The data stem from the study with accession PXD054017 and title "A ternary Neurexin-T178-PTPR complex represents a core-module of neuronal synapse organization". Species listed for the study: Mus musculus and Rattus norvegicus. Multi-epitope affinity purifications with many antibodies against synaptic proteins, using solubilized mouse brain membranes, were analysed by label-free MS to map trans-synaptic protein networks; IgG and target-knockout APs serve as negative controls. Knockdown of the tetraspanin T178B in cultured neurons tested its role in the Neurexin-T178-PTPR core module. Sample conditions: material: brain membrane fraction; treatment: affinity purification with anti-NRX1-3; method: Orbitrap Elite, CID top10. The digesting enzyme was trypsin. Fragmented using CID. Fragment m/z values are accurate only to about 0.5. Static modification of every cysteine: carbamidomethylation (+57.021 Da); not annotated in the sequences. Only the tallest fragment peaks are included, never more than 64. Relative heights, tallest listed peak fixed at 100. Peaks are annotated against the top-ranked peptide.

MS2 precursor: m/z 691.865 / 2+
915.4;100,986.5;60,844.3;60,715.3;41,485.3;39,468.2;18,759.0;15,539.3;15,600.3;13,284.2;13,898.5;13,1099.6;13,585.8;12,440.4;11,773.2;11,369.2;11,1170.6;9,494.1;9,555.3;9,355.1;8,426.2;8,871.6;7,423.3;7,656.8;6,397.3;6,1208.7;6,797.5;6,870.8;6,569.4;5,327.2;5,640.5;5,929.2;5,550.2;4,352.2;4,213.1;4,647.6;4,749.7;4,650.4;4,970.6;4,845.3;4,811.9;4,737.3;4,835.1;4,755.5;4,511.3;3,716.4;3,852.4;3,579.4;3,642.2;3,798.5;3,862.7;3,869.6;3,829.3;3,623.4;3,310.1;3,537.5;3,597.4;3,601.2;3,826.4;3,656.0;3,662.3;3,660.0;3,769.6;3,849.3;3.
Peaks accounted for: y8 at 915.4 | y9 at 986.5 | y7 at 844.3 | y6 at 715.3 | y4 at 485.3 | b5 at 468.2 | b6 at 539.3 | y5 at 600.3 | b3 at 284.2 | b9 at 898.5 | y10 at 1099.6 | y11++ at 585.8 | a5 at 440.4 | a4 at 369.2 | y11 at 1170.6 | y9++ at 494.1 | b4 at 397.3 | b12 at 1208.7 | y10++ at 550.2 | b2 at 213.1 | b7-H2O at 650.4 | y7 M+1 at 845.3 | a6 at 511.3 | y6 M+1 at 716.4 | y5 M+1 at 601.2 | y7-H2O at 826.4
Interpretation: VLALAAES(fo)DPNVR (probable)
PTMs: formylation on S8 | Molecular formula: C59H99N17O21 | Matched intensity: 73% | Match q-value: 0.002 | Precursor neutral mass: 1381.715 Da | Residues the ladder does not order: V1-L2, P10-V12